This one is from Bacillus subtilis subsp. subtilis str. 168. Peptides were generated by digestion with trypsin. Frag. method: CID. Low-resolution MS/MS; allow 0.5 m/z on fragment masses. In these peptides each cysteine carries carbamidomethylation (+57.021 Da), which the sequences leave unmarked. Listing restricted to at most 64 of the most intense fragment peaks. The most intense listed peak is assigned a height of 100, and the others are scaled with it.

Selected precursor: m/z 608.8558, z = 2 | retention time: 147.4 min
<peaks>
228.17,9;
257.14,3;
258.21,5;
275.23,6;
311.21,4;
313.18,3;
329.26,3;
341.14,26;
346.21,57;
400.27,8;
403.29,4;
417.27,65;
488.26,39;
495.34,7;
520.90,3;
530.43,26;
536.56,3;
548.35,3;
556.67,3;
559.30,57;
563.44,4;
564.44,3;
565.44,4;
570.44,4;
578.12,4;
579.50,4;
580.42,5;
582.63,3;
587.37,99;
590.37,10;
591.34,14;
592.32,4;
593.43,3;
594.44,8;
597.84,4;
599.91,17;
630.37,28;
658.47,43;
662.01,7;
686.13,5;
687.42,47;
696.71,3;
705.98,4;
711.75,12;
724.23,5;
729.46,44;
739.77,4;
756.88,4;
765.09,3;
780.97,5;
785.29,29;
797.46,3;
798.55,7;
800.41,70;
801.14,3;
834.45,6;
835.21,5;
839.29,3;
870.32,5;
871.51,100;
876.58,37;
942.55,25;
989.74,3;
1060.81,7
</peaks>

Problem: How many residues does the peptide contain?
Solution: Length: 12 residues.

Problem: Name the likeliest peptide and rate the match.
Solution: (+43.01)-IALFAAGLAAQK
Estimated probability: 0.90

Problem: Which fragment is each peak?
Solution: 275.23 y2, 346.21 y3, 417.27 y4, 530.43 y5, 587.37 y6, 658.47 y7, 729.46 y8, 876.58 y9, 989.74 y10, 495.34 y10++, 228.17 b2, 341.14 b3, 488.26 b4, 559.30 b5, 630.37 b6, 687.42 b7, 800.41 b8, 871.51 b9, 942.55 b10, 257.14 y2-H2O, 258.21 y2-NH3, 329.26 y3-NH3, 400.27 y4-NH3, 313.18 a3, 599.91 precursor-H2O++

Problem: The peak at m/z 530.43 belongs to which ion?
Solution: m/z 530.43 is identified as y5, representing the last 5 residues (LAAQK), charge 1+.